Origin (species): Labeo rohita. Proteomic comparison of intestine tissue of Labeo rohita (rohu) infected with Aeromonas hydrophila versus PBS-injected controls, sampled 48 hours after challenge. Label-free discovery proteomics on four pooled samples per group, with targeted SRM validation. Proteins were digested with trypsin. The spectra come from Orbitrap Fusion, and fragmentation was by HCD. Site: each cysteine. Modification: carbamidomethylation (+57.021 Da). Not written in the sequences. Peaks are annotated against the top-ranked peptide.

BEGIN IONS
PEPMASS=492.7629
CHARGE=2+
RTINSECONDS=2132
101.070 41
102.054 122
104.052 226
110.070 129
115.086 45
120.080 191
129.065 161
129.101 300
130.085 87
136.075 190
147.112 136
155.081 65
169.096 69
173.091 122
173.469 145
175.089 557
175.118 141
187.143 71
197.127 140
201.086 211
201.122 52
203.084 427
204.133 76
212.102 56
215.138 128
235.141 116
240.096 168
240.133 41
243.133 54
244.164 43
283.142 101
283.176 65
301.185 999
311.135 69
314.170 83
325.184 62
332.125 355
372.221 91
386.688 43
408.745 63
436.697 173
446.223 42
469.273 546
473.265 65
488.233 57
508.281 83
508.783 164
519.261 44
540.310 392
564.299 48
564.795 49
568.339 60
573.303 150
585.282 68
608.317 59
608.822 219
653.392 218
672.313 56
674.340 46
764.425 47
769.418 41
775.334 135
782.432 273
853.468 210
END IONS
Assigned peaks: 102.05 (E immonium), 104.05 (M immonium), 129.10 (y1-H2O), 130.09 (y1-NH3), 147.11 (y1), 155.08 (internal PG), 169.10 (internal AP), 173.09 (internal AE-CO), 175.09 (a2), 201.09 (internal AE), 203.08 (b2), 204.13 (y2), 215.14 (internal EI-CO), 235.14 (y5^2+), 240.13 (internal APA), 243.13 (internal EI), 283.18 (y3-H2O), 301.19 (y3), 314.17 (internal AEI), 332.13 (b3), 372.22 (y4), 469.27 (y5), 540.31 (y6), 653.39 (y7), 764.43 (y8-H2O), 782.43 (y8), 853.47 (y9)
Candidate: MAEIAPAPGK
How sure: secure
Chemical formula: C43H73N11O13S; Calculated mass: 983.5110 Da; Precursor error: +0.2 ppm; Observed mass: 983.511 Da; Peptide ends: one end was not made by the enzyme